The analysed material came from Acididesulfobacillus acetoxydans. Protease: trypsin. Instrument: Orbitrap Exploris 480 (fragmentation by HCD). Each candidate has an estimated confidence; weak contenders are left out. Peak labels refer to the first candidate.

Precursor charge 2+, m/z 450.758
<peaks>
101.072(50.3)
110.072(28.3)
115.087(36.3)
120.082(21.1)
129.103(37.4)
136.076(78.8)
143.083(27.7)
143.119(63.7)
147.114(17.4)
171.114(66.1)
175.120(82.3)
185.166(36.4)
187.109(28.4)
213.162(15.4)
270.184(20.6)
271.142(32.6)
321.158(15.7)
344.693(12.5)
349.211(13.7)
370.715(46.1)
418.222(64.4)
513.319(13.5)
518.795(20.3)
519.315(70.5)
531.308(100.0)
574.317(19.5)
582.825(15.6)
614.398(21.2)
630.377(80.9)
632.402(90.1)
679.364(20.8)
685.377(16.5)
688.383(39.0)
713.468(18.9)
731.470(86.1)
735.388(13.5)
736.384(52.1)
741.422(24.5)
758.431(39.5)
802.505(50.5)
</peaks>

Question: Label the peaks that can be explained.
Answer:
175.120	y1 +R
418.222	y3 +GW
531.308	y4 +L
630.377	y5 +V
758.431	y6 +Q
143.083	b2 +AA
271.142	b3 +Q
115.087	a2
270.184	internal VLG
101.072	immonium Q

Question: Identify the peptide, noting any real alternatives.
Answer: AAQVLGWR (firm, 99%)

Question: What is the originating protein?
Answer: HAD super (Sub IA) hydrolase, TIGR02254 (DEACI_1398, A0A8S0X4T5), residues 195 to 202.

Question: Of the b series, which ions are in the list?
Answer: b2 and b3.

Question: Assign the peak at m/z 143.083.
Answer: The peak at m/z 143.083 is the ion b2, which here means the first 2 residues (AA), charge 1+.